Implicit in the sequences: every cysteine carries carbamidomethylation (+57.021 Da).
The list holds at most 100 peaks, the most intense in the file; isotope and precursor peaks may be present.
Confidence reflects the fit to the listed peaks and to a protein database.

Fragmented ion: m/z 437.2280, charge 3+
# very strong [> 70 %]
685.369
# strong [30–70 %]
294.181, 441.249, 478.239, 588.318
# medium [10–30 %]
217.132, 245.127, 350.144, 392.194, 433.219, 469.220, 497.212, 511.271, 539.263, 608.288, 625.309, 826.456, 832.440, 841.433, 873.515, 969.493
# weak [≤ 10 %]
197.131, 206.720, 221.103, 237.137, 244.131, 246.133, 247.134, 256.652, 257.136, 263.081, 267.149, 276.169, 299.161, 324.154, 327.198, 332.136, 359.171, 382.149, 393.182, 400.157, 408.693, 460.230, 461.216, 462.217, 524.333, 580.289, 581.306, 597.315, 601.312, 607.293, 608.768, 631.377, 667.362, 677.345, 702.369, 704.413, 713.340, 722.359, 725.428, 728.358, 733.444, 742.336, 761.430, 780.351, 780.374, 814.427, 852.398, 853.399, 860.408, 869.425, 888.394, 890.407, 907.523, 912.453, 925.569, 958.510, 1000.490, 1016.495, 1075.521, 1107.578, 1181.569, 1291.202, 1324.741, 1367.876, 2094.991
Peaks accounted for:
294.181: y2
441.249: y3
588.318: y4
685.369: y5
832.440: y6
969.493: y7
1181.569: y9
478.239: b4
625.309: b5
722.359: b6
869.425: b7
1016.495: b8
276.169: y2-H2O
324.154: b3-NH3
460.230: b4-H2O
461.216: b4-NH3
607.293: b5-H2O
608.288: b5-NH3
852.398: b7-NH3
597.315: a5
841.433: a7
217.132: internal FP-CO
245.127: internal FP
350.144: internal PDH
392.194: internal FPF
400.157: internal DHF
497.212: internal PDHF
539.263: internal FPFF
246.133: internal FP isotope
853.399: b7-NH3 isotope
Sequences that fit: {"KPDHFPFFFK": "99%"}
Elemental formula: C68H88N14O13 | Calculated monoisotopic mass: 1308.6655 Da | Error: -2.6 ppm | Matched intensity: 66% | From protein: RNA helicase aquarius (Aqr, Q8CFQ3) | Taxon: Mus musculus | Precursor neutral mass: 1308.662 Da | Order not fixed by the main ion series: P2-D3, F9-K10

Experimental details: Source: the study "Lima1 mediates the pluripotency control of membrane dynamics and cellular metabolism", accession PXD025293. Sample origin: Mus musculus. The sample: treatment: proximity-dependent biotinylation of Lima1 interactors; extract: anti-biotin antibody enrichment of biotinylated peptides. Digestion: trypsin. The instrument was timsTOF Pro. Fragment peaks have been charge-reduced to 1+ wherever their charge could be determined.